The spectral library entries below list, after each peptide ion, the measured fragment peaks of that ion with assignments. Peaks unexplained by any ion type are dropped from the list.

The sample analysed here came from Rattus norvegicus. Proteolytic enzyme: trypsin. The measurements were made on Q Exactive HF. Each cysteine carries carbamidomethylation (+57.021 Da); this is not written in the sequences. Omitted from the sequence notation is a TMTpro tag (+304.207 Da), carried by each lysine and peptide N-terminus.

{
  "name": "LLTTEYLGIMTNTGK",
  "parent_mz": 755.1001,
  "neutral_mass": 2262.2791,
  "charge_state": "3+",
  "mz_values": [136.076, 143.118, 171.113, 205.100, 213.087, 215.085, 216.098, 217.137, 231.097, 233.095, 245.132, 249.160, 277.155, 305.214, 317.145, 334.176, 353.214, 390.304, 403.737, 418.298, 451.320, 469.259, 508.341, 531.382, 591.378, 609.389, 614.419, 632.430, 705.420, 706.405, 715.467, 723.433, 733.477, 806.469, 807.453, 824.479, 834.526, 844.509, 862.520, 937.508, 938.495, 955.520, 997.588, 1007.573, 1025.583, 1068.605, 1107.606, 1110.676, 1120.655, 1125.627, 1138.668, 1167.692, 1177.680, 1195.689, 1280.782, 1308.774],
  "intensity_values": [52, 3, 2, 2, 2, 1, 5, 2, 2, 3, 1, 2, 3, 6, 2, 4, 2, 2, 2, 12, 16, 2, 39, 13, 4, 24, 3, 14, 4, 9, 17, 26, 13, 4, 11, 26, 5, 24, 100, 4, 7, 17, 8, 5, 68, 1, 5, 2, 2, 5, 21, 2, 3, 59, 2, 6],
  "label": ["Y immonium", "int(LG-CO)", "int(LG)", "int(MT-CO)", "int(TE-H2O)", "int(MT-H2O)", "int(TN)", "int(IM-CO)", "int(TE)", "int(MT)", "int(IM)", "int(YL-CO)", "int(YL)", "cleaved tag", "int(TNT)", "int(YLG)", "y4-H2O^2", "a1", "y5-H2O^2", "b1", "y1", "y6-H2O^2", "y2", "b2", "y3-H2O", "y3", "b3-H2O", "b3", "y4-H2O", "y4-NH3", "b4-H2O", "y4", "b4", "y5-H2O", "y5-NH3", "y5", "a5", "b5-H2O", "b5", "y6-H2O", "y6-NH3", "y6", "a6", "b6-H2O", "b6", "y7", "y8-H2O", "a7", "b7-H2O", "y8", "b7", "a8", "b8-H2O", "b8", "a9", "b9"]
}
Est. probability: 0.99

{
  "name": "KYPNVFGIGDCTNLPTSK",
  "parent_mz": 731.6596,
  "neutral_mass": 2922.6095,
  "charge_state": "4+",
  "mz_values": [120.081, 136.076, 143.118, 171.113, 173.056, 181.097, 199.108, 200.139, 212.103, 216.098, 228.134, 276.065, 286.140, 305.214, 333.086, 343.161, 376.128, 451.320, 538.352, 621.390, 639.400, 718.443, 736.453, 737.516, 849.537, 872.585, 900.580, 1083.680, 1111.675, 1182.750, 1210.744, 1329.818, 1357.813, 1414.834, 1499.924, 1527.918, 1584.940, 1699.966, 1832.002, 1859.997, 1933.051, 1943.034, 1961.044, 2047.093, 2057.071, 2075.088, 2188.173],
  "intensity_values": [7, 1, 2, 7, 1, 1, 4, 2, 1, 2, 1, 1, 1, 5, 3, 1, 2, 14, 25, 2, 24, 7, 100, 8, 3, 2, 15, 2, 27, 14, 48, 8, 42, 91, 12, 42, 12, 37, 6, 8, 2, 5, 5, 3, 5, 14, 9],
  "label": ["F immonium", "Y immonium", "int(GI-CO)", "int(GI)", "int(GD)", "int(PT-H2O)", "int(PT)", "int(NL-CO)", "int(PN)", "int(TN)", "int(NL)", "int(DC)", "int(IGD)", "cleaved tag", "int(GDC)", "int(GIGD)", "int(CTN)", "y1", "y2", "y3-H2O", "y3", "y4-H2O", "y4", "b1", "y5", "a2", "b2", "a4", "b4", "a5", "b5", "a6", "b6", "b7", "a8", "b8", "b9", "b10", "a11", "b11", "a12", "b12-H2O", "b12", "a13", "b13-H2O", "b13", "b14"]
}
Est. probability: 0.99

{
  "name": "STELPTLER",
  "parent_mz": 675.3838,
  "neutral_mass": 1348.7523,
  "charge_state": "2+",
  "mz_values": [112.087, 158.092, 175.119, 287.135, 304.161, 305.214, 392.246, 400.219, 417.246, 493.294, 594.342, 598.319, 615.346, 622.336, 707.426, 711.403, 728.430, 735.421, 857.473, 915.510, 933.521, 958.520, 1349.760],
  "intensity_values": [1, 2, 17, 1, 1, 5, 3, 1, 1, 1, 1, 5, 7, 13, 2, 1, 13, 18, 3, 3, 4, 4, 100],
  "label": ["R-NH3 immonium", "y1-NH3", "y1", "y2-NH3", "y2", "cleaved tag", "b1", "y3-NH3", "y3", "b2", "a3", "y5-NH3", "y5", "b3", "a4", "y6-NH3", "y6", "b4", "y7", "b6-H2O", "b6", "y8", "prec"]
}
Est. probability: 0.99